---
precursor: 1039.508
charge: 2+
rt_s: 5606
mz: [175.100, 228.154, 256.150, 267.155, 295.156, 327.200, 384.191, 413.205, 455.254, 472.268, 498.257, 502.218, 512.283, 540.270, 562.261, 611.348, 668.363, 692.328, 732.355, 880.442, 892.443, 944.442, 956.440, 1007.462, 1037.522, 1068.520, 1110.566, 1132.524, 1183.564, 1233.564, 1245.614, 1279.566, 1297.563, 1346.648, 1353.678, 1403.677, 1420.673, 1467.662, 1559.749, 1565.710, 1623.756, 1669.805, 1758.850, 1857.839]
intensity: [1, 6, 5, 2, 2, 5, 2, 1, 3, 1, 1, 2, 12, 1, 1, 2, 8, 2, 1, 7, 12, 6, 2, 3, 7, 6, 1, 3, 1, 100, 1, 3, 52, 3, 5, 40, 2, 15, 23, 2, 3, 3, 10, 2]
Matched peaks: y8 (956.440), y11 (1297.563), y13 (1467.662), y15 (1623.756), b3 (327.200), b4 (455.254), b5 (512.283), b6 (611.348), b7 (668.363), y6-CH4SO (692.328), y8-CH4SO (892.443), y11-CH4SO (1233.564), y11-H2O (1279.566), y12-CH4SO (1346.648), y13-CH4SO (1403.677), y15-CH4SO (1559.749), y17-CH4SO (1758.850)
Best candidate: [Carbamidomethyl]-VVAQGVGIPEDSIFTM[Oxidation]ADR
Confidence: tentative
Runners-up: none found
Neutral mass: 2077.001 Da

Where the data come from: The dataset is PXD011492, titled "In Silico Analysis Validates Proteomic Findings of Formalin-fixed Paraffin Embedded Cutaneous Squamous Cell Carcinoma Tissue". The sample is from Homo sapiens. The sample: material: skin tissue, formalin-fixed paraffin-embedded, laser-capture microdissected; clinical group: normal skin. Protease for the digest: trypsin. Acquisition was done on LTQ Orbitrap.